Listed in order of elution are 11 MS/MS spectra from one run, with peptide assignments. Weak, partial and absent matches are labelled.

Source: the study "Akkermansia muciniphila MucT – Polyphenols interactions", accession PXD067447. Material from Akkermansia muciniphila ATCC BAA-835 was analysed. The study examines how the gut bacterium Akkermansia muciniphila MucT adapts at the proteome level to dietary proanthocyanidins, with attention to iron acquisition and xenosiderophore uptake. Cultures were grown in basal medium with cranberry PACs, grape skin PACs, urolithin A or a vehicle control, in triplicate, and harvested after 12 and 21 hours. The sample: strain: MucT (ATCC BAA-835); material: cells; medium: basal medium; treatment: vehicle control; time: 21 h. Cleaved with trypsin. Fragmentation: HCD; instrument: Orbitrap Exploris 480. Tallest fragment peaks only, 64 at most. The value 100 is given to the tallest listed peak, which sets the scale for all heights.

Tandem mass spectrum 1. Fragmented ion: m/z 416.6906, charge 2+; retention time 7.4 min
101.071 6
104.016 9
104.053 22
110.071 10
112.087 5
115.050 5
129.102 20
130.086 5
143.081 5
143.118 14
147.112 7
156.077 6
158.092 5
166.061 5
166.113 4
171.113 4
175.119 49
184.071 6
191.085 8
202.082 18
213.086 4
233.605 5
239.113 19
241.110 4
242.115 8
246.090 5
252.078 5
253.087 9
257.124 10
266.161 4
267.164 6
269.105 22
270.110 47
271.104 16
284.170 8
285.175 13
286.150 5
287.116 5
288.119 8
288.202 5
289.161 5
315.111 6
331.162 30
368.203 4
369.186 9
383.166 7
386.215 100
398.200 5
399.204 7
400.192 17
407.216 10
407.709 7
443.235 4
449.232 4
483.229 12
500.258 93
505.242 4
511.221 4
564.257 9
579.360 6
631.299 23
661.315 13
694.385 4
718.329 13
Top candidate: GGSMNPNR (prob. 99%)
Mods: none
Explained intensity: 47%
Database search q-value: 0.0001
Protein match: Sulfatase (Amuc_1755, B2UML7)
Taxon: Akkermansia muciniphila
Order not shown by the fragments: none
Peak labels:
immonium M	104.053
immonium R-NH3	112.087
b2	115.050
y1-NH3	158.092
y1	175.119
b3-H2O	184.071
b3	202.082
int. MN	246.090
y2	289.161
b4-H2O	315.111
y3-H2O	368.203
y3-NH3	369.186
y3	386.215
y4-NH3	483.229
y4	500.258
y5	631.299
y6	718.329

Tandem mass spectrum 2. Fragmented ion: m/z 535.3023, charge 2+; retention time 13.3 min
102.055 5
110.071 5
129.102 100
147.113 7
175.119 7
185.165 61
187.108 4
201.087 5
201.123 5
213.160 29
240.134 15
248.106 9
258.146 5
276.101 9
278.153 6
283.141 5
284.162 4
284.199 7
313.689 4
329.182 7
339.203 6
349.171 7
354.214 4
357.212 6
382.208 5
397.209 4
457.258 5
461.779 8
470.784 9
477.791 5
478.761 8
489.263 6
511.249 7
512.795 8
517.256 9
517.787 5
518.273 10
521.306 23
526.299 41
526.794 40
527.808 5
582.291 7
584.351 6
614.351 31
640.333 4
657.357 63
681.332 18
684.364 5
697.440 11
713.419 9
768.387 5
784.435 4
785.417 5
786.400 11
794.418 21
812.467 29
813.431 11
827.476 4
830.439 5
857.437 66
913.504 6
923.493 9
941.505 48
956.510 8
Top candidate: LVAEPANVEK (prob. 90%)
Mods: none
Explained intensity: 47%
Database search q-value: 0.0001
Protein match: TIGR03790 family protein (Amuc_0199, B2UM94)
Taxon: Akkermansia muciniphila
Order not shown by the fragments: P5-A6, N7-E9
Peak labels:
immonium E	102.055
y1-H2O	129.102
y1	147.113
a2	185.165
int. AE	201.087
b2	213.160
y2-H2O	258.146
int. PAN	283.141
b3	284.199
y6^2	329.182
y3-H2O	357.212
int. PANV	382.208
int. VAEP	397.209
y9^2	478.761
y4	489.263
int. PANVE	511.249
y6-NH3	640.333
y6	657.357
y7-H2O	768.387
y7	786.400
y8	857.437
y9	956.510

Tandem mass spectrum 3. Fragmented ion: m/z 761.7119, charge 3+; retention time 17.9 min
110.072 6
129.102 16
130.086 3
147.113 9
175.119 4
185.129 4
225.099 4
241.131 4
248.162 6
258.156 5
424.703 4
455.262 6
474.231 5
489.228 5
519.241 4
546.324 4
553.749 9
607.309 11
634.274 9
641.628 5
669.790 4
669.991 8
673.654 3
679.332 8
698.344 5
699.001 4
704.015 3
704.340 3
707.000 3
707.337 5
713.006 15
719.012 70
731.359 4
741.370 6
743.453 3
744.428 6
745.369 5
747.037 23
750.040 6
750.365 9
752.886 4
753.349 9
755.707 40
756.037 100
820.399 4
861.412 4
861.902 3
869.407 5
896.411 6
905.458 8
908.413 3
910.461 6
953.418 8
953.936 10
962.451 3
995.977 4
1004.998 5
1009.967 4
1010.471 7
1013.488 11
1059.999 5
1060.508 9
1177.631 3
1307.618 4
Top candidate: TRSEMSREEQARFEANLTK (prob. 99%)
Mods: none
Explained intensity: 48%
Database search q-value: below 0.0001
Protein match: ATP synthase epsilon chain (atpC, B2UNX3)
Taxon: Akkermansia muciniphila
Order not shown by the fragments: T1-R2, S3-E4, M5-R7, Q10-R12, F13-E14, A15-L17
Peak labels:
y1-H2O	129.102
y1-NH3	130.086
y1	147.113
b2-NH3	241.131
y2	248.162
b2	258.156
b7^2	424.703
b4	474.231
b8^2	489.228
y5	546.324
b9^2	553.749
b12^2	731.359
precursor-H2O^3	755.707
precursor-NH3^3	756.037
b14^2	869.407
b15-NH3^2	896.411
y15^2	905.458
b16-NH3^2	953.418
b17-NH3^2	1009.967
b17-NH3^2 13C	1010.471
y17^2	1013.488
b18-H2O^2	1059.999
b18-NH3^2	1060.508
y10	1177.631

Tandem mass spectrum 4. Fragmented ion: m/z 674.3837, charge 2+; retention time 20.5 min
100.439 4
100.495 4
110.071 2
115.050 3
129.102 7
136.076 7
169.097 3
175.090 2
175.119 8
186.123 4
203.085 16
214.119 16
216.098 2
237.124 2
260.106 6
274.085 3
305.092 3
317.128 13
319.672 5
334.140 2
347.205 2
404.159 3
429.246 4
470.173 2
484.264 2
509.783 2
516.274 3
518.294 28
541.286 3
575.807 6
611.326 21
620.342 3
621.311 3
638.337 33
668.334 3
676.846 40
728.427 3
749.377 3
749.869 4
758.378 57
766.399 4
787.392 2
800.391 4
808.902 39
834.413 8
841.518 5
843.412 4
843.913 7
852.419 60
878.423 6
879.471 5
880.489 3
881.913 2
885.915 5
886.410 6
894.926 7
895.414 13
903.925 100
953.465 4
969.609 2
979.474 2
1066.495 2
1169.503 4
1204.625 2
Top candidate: SGAYKLVISPQGK (prob. 90%)
Mods: none
Explained intensity: 6%
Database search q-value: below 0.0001
Protein match: Hyalurononglucosaminidase (Amuc_0052, B2ULA9)
Taxon: Akkermansia muciniphila
Order not shown by the fragments: S1-A3, V7-I8, P10-K13
Peak labels:
y1-H2O	129.102
immonium Y	136.076
y2-H2O	186.123
b3	216.098
y4	429.246
y5	516.274
b6	620.342
y7	728.427
y8	841.518
y9	969.609
Likely interfering peptide: GGVCSTYMADRLQPGHTAR, 3+, precursor 673.99. Ions: b2 115.050, y1 175.119, b3 214.119, b4 317.128, y3 347.205, b5 404.159, y4 484.264, y5 541.286, y6 638.337, y7 766.399

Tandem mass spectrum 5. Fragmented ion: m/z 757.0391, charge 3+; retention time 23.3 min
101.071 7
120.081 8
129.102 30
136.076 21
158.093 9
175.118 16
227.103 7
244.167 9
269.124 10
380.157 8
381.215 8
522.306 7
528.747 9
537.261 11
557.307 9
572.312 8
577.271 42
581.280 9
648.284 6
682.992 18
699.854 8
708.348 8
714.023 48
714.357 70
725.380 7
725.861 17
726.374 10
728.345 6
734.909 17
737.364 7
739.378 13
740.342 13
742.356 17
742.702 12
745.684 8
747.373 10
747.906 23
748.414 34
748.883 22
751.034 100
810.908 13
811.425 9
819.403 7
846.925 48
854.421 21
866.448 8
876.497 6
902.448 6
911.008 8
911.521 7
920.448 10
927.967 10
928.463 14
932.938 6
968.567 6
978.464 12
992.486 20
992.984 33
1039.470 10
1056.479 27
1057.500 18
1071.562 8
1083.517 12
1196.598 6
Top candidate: EREFSGITYLPRQDGSSNGR (prob. 99%)
Mods: none
Explained intensity: 58%
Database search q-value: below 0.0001
Protein match: beta-galactosidase (Amuc_0824, B2UQC2)
Taxon: Akkermansia muciniphila
Order not shown by the fragments: G6-I7, P11-R12, Q13-D14, G15-G19
Peak labels:
immonium Q	101.071
immonium F	120.081
immonium Y	136.076
y1-NH3	158.093
y1	175.118
b2-NH3	269.124
y10-NH3^2	528.747
y10^2	537.261
y6	577.271
y19^3	714.023
y19^3 13C	714.357
b12^2	725.380
y13^2	725.861
precursor-H2O^3	751.034
y15^2	810.908
b7	819.403
b14^2	846.925
y16^2	854.421
b8-H2O	902.448
b8	920.448
y17^2	927.967
y17^2 13C	928.463
y18^2	992.486
y18^2 13C	992.984
y10-NH3	1056.479
b9	1083.517
b10	1196.598

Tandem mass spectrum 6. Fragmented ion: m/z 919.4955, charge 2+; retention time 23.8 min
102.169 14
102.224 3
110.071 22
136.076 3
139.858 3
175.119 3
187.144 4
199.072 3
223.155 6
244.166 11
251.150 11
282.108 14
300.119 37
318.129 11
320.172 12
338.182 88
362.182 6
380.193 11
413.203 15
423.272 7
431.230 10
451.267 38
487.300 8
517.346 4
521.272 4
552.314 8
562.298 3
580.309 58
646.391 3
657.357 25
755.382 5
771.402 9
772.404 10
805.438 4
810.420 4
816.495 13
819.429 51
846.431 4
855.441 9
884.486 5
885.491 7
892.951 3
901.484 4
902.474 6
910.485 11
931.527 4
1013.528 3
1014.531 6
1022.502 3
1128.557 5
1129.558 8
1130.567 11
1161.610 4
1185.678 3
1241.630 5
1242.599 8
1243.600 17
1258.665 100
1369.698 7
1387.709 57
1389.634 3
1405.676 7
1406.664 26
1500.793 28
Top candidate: SLHIEPTEDAVETLRK (prob. 90%)
Mods: none
Explained intensity: 63%
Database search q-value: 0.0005
Protein match: PA14 domain-containing protein (Amuc_1246, B2URI6)
Taxon: Akkermansia muciniphila
Order not shown by the fragments: S1-L2, T7-E8, A10-V11, T13-R15
Peak labels:
immonium H	110.071
int. LH-CO	223.155
int. LH	251.150
b3-H2O	320.172
b3	338.182
int. HIE-H2O	362.182
int. HIE	380.193
a4	423.272
b4	451.267
y4	517.346
a5	552.314
b5-H2O	562.298
b5	580.309
y5	646.391
y14-H2O^2	810.420
y7	816.495
y14^2	819.429
b15^2	846.431
precursor-H2O^2	910.485
y8	931.527
y10	1161.610
y11-NH3	1241.630
y11	1258.665
y12-H2O	1369.698
y12	1387.709
y13	1500.793
Likely interfering peptide: DTTIYNDELNPSTQPK, 2+, precursor 918.44. Ions: y2 244.166, b3 318.129, y6 657.357, y7 771.402, y8 884.486, y9 1013.528, y10 1128.557, y11 1242.599

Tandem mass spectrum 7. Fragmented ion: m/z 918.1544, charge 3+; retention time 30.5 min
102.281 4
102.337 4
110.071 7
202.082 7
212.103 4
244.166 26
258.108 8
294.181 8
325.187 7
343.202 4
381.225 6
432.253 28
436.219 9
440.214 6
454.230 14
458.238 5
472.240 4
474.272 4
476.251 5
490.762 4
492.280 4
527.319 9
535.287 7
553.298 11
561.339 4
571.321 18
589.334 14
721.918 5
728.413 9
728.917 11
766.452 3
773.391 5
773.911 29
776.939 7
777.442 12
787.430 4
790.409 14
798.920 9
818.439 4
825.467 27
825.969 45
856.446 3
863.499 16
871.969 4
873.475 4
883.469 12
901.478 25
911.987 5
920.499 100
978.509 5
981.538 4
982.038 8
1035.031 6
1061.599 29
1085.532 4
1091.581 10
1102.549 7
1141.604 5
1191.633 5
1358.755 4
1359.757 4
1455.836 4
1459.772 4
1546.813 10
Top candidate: EAGLTVLNDPPVPGAHNTQVTFLHPK (prob. 90%)
Mods: none
Explained intensity: 39%
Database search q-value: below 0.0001
Protein match: Methylmalonyl-CoA epimerase (Amuc_0200, B2UM95)
Taxon: Akkermansia muciniphila
Order not shown by the fragments: E1-G3, N8-D9, P11-V12, P13-L23, P25-K26
Peak labels:
immonium H	110.071
y2	244.166
b3	258.108
int. PPV	294.181
int. VPGA	325.187
y3	381.225
int. LNDP	440.214
b5-H2O	454.230
b5	472.240
int. QVTF	476.251
b6-H2O	553.298
y14^2	773.911
y16^2	871.969
y17-NH3^2	911.987
y17^2	920.499
y19^2	1035.031
y20^2	1091.581
y22^2	1191.633
y14	1546.813
Likely interfering peptide: SNPPPPSIPGGTPPPPSIPTPPAAPSVPK, 3+, precursor 917.83. Ions: b2 202.082, y5 527.319, b8 790.409, y9 863.499, y11 1061.599, b12 1102.549

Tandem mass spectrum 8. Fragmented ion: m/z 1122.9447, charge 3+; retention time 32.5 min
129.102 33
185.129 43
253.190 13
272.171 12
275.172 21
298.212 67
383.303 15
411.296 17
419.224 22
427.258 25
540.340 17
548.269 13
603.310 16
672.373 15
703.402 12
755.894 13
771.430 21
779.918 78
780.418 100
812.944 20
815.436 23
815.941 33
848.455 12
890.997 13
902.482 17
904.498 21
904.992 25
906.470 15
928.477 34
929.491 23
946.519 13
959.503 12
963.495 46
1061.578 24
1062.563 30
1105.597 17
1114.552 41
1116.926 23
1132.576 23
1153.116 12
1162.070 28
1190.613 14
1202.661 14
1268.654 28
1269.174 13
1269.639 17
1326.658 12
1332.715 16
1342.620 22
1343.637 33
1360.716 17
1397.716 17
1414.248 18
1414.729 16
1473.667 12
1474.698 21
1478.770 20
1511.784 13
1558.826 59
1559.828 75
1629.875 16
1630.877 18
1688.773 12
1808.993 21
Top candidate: ALSVLM[Oxidation]VDYSCAIKLATPISVISAMKEAAARK (prob. 60%)
Peak labels:
y1-H2O	129.102
b2	185.129
y13-H2O^2	672.373
b14^2	755.894
y8	904.498
y10	1062.563
precursor-H2O^3	1116.926
b22^2	1153.116
b16-CH4SO	1630.877
Likely interfering peptide: IALIEYKDGEKSYILAPTGLQVGMKVESGQK, 3+, precursor 1122.61. Ions: y2 275.172, b3 298.212, b4 411.296, y4 419.224, b5 540.340, b6 703.402, y8 906.470, b8 946.519, b10 1132.576, y11 1190.613, y13 1360.716, y15 1558.826

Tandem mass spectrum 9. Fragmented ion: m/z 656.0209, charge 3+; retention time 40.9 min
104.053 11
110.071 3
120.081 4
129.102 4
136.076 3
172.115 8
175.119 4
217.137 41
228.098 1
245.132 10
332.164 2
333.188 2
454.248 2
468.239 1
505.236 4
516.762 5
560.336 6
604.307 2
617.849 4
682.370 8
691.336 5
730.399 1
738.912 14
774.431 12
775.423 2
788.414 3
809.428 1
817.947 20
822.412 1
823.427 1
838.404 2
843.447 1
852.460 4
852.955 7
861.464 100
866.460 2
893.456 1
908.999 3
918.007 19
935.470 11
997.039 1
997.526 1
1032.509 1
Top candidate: MLSSALEDTLRLFGKER (prob. 99%)
Mods: none
Explained intensity: 80%
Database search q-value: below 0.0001
Protein match: DNA 3'-5' helicase (Amuc_1075, B2UR16)
Taxon: Akkermansia muciniphila
Order not shown by the fragments: T9-E16
Peak labels:
immonium M	104.053
immonium F	120.081
y1	175.119
a2	217.137
b2	245.132
b3	332.164
y9^2	560.336
y10^2	617.849
y11^2	682.370
y12-NH3^2	730.399
y12^2	738.912
y13^2	774.431
y14-NH3^2	809.428
y14^2	817.947
b15-NH3^2	823.427
y15-H2O^2	852.460
y15-NH3^2	852.955
y15^2	861.464
y16-H2O^2	908.999
y16^2	918.007
Likely interfering peptide: FILHYNFPPFSVGDTGR, 3+, precursor 656.33. Ions: y3 333.188, y5 505.236, y6 604.307, y7 691.336, b6 788.414, y8 838.404, y10 1032.509

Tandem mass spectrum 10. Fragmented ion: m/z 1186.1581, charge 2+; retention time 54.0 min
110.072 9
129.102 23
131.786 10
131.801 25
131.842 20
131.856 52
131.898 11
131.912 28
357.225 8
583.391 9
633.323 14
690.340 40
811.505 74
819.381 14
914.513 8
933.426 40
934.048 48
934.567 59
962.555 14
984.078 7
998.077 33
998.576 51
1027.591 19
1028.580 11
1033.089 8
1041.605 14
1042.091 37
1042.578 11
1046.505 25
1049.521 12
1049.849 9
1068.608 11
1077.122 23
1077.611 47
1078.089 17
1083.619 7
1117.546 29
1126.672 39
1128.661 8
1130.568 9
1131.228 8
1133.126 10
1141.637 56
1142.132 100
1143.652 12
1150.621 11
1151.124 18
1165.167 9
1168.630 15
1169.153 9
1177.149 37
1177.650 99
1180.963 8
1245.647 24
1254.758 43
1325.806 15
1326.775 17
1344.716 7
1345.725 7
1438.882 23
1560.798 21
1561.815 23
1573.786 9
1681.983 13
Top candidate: SIRLILDCIVKAINEGKGASAEA (prob. 99%)
Mods: none
Explained intensity: 64%
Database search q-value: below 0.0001
Protein match: Small ribosomal subunit protein uS2 (rpsB, B2UPX6)
Taxon: Akkermansia muciniphila
Order not shown by the fragments: S1-R3, L6-D7
Peak labels:
b3	357.225
b5	583.391
y7	633.323
y8	690.340
b7	811.505
y9	819.381
b8	914.513
y10	933.426
b17^2	934.048
b18^2	962.555
b19^2	998.077
b19^2 13C	998.576
b9	1027.591
b20-NH3^2	1033.089
b20^2	1041.605
y11	1046.505
b21-NH3^2	1068.608
b21^2	1077.122
y12	1117.546
b10	1126.672
b22-NH3^2	1133.126
b22^2	1141.637
b22^2 13C	1142.132
precursor-H2O^2	1177.149
precursor-NH3^2	1177.650
y13	1245.647
b11	1254.758
b12	1325.806
y14	1344.716
y14 13C	1345.725
b13	1438.882
y16	1560.798
b15	1681.983

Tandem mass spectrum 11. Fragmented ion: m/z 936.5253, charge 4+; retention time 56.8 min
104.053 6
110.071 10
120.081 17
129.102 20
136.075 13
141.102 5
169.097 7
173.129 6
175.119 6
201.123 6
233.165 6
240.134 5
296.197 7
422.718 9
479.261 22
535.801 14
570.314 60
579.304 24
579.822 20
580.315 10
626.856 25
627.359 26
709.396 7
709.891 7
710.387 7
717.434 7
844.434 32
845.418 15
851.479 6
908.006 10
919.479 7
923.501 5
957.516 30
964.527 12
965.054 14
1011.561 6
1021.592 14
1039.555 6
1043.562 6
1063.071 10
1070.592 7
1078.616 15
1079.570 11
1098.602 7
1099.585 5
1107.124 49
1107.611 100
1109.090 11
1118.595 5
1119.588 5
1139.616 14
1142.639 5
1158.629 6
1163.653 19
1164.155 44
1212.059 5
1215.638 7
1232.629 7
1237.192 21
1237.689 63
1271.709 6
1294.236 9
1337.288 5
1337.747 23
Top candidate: LGAHEAPPAIISIFLGDLLDEIIEQIEKGGTKKAR (prob. 90%)
Mods: none
Explained intensity: 51%
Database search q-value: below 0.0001
Protein match: Glutamine synthetase catalytic region (Amuc_1258, B2URJ8)
Taxon: Akkermansia muciniphila
Order not shown by the fragments: L1-A9, S12-I13, D17-L18, D20-K28, G29-A34
Peak labels:
immonium H	110.071
immonium F	120.081
int. AP-CO	141.102
int. AP	169.097
int. IS-CO	173.129
y1	175.119
int. IS	201.123
b9^2	422.718
b10^2	479.261
b11^2	535.801
b12-H2O^2	570.314
b13-H2O^2	626.856
b13-H2O^2 13C	627.359
b14^2	709.396
y7	717.434
b9	844.434
y16^2	908.006
b10	957.516
y17^2	964.527
b19^2	965.054
b11	1070.592
y19^2	1078.616
y20-NH3^2	1098.602
y20^2	1107.124
b12-H2O	1139.616
y21^2	1163.653
y21^2 13C	1164.155
y22^2	1237.192